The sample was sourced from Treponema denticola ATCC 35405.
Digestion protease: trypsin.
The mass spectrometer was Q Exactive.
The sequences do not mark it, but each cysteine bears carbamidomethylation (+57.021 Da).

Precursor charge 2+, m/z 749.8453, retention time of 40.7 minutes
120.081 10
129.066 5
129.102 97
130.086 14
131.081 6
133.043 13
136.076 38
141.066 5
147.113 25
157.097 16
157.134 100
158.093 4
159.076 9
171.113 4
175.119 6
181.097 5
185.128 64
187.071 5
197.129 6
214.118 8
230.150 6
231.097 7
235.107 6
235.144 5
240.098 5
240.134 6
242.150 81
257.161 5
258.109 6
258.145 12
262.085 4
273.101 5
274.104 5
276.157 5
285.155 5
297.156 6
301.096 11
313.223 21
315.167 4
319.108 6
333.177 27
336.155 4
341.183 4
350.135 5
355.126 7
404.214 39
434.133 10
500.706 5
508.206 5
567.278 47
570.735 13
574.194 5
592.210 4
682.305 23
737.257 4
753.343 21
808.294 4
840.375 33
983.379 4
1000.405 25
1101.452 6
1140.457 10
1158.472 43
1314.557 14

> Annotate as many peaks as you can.
147.113 [y1]; 276.157 [y2]; 333.177 [y3]; 404.214 [y4]; 567.278 [y5]; 682.305 [y6]; 753.343 [y7]; 840.375 [y8]; 1000.405 [y9]; 500.706 [y9²⁺]; 1101.452 [y10]; 1158.472 [y11]; 1314.557 [y13]; 185.128 [b2]; 242.150 [b3]; 129.102 [y1-H2O]; 130.086 [y1-NH3]; 258.145 [y2-H2O]; 315.167 [y3-H2O]; 983.379 [y9-NH3]; 1140.457 [y11-H2O]; 570.735 [y11-H2O²⁺]; 157.134 [a2]; 129.066 [int(AG)]; 131.081 [int(GT-CO)]; 141.066 [int(GT-H2O)]; 157.097 [int(GV)]; 159.076 [int(GT)]; 171.113 [int(IG)]; 187.071 [int(AD)]; 214.118 [int(GVG)]; 235.107 [int(YA)]; 240.098 [int(AGE-H2O)]; 258.109 [int(AGE)]; 262.085 [int(TC)]; 274.104 [int(SAD)]; 301.096 [int(GTC-H2O)]; 319.108 [int(GTC)]; 350.135 [int(ADY)]; 434.133 [int(CSAD)]; 133.043 [immonium C(cam)]; 136.076 [immonium Y]

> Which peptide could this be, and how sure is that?
- AIGVGTCSADYAGEK	0.99

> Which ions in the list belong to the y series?
y1, y2, y3, y4, y5, y6, y7, y8, y9, y10, y11 and y13.

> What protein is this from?
Zinc carboxypeptidase family protein (TDE_0399, Q73QP4), residues 238 to 252.